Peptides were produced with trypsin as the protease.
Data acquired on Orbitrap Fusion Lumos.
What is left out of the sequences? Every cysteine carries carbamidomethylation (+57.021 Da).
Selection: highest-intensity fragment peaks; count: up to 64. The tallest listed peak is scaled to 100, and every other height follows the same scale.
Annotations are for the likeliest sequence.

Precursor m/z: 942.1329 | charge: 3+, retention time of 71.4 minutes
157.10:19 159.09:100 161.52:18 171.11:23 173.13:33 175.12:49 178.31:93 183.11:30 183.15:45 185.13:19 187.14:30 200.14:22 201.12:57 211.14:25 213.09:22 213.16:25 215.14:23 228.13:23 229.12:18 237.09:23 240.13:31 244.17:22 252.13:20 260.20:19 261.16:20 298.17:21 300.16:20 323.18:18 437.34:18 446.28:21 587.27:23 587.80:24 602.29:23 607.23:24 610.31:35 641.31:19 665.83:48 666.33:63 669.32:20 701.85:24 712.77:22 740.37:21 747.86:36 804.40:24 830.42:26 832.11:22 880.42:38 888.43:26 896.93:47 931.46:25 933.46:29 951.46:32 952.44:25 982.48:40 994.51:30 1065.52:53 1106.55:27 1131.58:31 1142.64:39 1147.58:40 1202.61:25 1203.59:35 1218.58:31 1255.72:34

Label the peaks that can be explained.
y2 (260.20) | y3 (446.28) | y8 (933.46) | y10 (1147.58) | y11 (1218.58) | y15^2 (880.42) | b3 (323.18) | b6 (666.33) | b9 (994.51) | b10 (1065.52) | b11 (1202.61) | b12^2 (665.83) | b16^2 (896.93) | b15-H2O^2 (830.42) | b16-NH3^2 (888.43) | immonium W (159.09)

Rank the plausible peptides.
- KGHLDDSLQAHQYLADVAEAESWLK: 98%

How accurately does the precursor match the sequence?
Theory gives m/z 942.1349; the error is then -2.1 ppm.

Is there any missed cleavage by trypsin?
Count: 1. Location: after K1.